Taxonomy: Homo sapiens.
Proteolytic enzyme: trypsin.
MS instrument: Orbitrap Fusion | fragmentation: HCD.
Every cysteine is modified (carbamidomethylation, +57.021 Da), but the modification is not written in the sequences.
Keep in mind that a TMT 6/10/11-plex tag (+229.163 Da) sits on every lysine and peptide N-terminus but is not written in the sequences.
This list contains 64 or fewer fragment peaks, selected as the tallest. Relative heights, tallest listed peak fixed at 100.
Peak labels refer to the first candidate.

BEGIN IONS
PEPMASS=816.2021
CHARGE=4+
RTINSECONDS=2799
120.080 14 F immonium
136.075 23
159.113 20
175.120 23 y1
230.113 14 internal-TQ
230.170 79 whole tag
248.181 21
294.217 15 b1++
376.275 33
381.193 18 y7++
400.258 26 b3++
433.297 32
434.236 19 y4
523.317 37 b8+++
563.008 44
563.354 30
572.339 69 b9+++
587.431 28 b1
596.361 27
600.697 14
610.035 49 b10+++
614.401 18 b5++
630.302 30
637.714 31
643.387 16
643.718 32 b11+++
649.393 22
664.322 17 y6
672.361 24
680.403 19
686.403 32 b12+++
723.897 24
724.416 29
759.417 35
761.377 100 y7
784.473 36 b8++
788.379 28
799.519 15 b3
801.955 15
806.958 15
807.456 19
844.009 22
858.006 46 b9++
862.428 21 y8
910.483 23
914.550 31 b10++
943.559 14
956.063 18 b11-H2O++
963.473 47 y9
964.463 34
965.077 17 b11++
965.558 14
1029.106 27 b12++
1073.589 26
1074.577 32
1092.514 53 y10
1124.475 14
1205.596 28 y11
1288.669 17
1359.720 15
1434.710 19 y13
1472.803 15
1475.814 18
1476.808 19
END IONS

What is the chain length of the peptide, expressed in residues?
23 amino acid residues.

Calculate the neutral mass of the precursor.
3260.779 Da, from (m/z − 1.00728) × 4.

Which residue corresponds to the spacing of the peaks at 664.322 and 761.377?
The residue mass of proline (P) is 97.053, which matches the gap of 97.055.

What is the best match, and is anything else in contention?
KPDAKPENFITQIETTPTETASR
Conf.: very strong, 99%

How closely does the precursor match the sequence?
Theoretical m/z = 816.2038, thus error = -2.1 ppm.

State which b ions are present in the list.
b1, b3, b5, b8, b9, b10, b11 and b12.

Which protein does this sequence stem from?
Kinetochore-associated protein NSL1 homolog (NSL1, Q96IY1), residues 227 to 249.

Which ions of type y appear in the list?
y1, y4, y6, y7, y8, y9, y10, y11 and y13.